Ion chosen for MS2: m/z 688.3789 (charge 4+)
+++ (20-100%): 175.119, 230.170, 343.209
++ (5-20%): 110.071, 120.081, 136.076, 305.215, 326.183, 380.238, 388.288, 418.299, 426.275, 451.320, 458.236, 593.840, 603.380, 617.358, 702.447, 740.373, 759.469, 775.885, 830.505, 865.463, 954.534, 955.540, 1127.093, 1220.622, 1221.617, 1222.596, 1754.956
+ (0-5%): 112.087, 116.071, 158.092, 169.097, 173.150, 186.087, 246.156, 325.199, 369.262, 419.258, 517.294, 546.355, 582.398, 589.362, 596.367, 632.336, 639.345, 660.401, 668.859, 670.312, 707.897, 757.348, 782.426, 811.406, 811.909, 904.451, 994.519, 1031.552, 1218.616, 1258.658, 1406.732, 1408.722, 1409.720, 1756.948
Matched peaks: 175.12 y1 | 246.16 y2 | 343.21 y3 | 458.24 y4 | 670.31 y6 | 757.35 y7 | 668.86 y9(2+) | 419.26 b1 | 593.84 b5(2+) | 707.90 b7(2+) | 158.09 y1-NH3 | 325.20 y3-H2O | 326.18 y3-NH3 | 112.09 R-NH3 immonium | 120.08 F immonium | 136.08 Y immonium | 305.22 intact tag
Top hit: [TMTpro]-NGK[TMTpro]YDLDFK[TMTpro]SPDDPAR
Certainty: very strong
PTMs: a TMTpro tag on the N-terminus, a TMTpro tag on K3 and a TMTpro tag on K9 | Elemental formula: C104[13C]21H195N25[15N]6O37 | From protein: Beta-enolase (ENO3, P13929) | Location: 254-269 | Neutral mass: 2749.486 Da | Order taken from the database: G2-D5, L6-D7, F8-K9, P11-D12

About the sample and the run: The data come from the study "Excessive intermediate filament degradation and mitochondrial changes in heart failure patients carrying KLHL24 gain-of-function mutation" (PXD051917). Biological source: Homo sapiens. Proteolysis was carried out with trypsin. Instrument = Orbitrap Exploris 480; fragmentation = HCD.